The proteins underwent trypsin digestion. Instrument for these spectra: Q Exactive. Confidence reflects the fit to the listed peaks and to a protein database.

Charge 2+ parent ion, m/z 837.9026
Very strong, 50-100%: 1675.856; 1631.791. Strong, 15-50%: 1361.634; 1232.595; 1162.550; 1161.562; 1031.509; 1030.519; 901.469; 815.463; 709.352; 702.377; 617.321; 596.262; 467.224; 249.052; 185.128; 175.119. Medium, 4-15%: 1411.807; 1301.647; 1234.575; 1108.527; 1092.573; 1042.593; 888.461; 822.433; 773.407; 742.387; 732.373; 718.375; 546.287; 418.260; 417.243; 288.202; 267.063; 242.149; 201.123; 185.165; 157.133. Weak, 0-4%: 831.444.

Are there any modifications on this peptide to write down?
Reportable modification: yes; formylation on K9.

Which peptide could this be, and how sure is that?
{"ALEEAMEQK[Formyl]AELER": "90%"}

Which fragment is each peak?
y1+ 175.119 | y3+ 417.243 | y4+ 546.287 | y5+ 617.321 | y6+ 773.407 | y7+ 901.469 | y8+ 1030.519 | y9+ 1161.562 | y10+ 1232.595 | y11+ 1361.634 | b2+ 185.128 | a2+ 157.133

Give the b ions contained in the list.
b2.